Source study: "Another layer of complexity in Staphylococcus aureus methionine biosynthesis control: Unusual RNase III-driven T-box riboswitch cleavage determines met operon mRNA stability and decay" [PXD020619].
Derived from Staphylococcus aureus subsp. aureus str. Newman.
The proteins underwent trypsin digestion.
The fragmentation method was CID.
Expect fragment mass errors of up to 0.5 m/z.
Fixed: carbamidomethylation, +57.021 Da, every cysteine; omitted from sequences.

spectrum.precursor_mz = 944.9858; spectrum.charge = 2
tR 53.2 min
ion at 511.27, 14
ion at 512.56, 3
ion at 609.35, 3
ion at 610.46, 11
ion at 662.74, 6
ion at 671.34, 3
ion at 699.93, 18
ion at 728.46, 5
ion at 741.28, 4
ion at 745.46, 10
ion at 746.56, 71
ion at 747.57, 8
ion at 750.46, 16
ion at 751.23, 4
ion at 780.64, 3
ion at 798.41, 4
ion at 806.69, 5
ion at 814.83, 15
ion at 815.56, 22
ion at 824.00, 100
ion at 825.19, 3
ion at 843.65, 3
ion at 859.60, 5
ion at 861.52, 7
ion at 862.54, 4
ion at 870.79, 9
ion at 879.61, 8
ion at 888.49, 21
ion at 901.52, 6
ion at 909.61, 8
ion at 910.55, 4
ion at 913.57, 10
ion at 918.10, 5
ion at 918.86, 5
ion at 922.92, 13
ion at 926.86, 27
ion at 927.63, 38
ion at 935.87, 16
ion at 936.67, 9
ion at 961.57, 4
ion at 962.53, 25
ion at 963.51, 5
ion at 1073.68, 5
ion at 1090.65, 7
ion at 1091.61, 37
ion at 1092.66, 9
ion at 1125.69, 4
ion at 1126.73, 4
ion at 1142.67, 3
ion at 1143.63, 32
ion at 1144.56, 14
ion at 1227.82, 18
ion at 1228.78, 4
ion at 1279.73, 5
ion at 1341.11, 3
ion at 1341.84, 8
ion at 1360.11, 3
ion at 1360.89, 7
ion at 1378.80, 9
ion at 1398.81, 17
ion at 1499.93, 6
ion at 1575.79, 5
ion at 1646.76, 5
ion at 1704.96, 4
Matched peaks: 824.00 y13^2+, 746.56 y5, 927.63 b8, 1091.61 y8, 1143.63 b10, 962.53 y7, 888.49 y14^2+, 1227.82 y9, 699.93 y11^2+, 1398.81 y11, 750.46 y12^2+, 935.87 precursor-H2O^2+, 511.27 y3, 1144.56 b10 M+1, 610.46 y4, 1378.80 b12, 1092.66 y8 M+1, 1341.84 y10, 909.61 b8-H2O, 747.57 y5 M+1, 861.52 y6, 1360.89 b12-H2O, 1499.93 y12, 728.46 y5-H2O, 963.51 y7 M+1, 1279.73 b11, 1073.68 y8-H2O, 862.54 y6 M+1, 1228.78 y9 M+1, 1704.96 b14, 1125.69 b10-H2O, 798.41 b7, 671.34 y10^2+, 780.64 b7-H2O
Call: IEFTGNK(+8)ETDK(+8)VYYR(+10) (prob. 0.99)
Molecular formula: C66[13C]18H127N13[15N]8O27
Calculated mass: 1887.9577 Da
Precursor error: -0.3 ppm
Backbone bonds with an ion: 13 of 14
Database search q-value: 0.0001
Source protein: Large ribosomal subunit protein uL13 (rplM, A6QJ60)
Protein positions: 63-77
Protein's organism: Staphylococcus aureus
Measured neutral mass: 1887.957 Da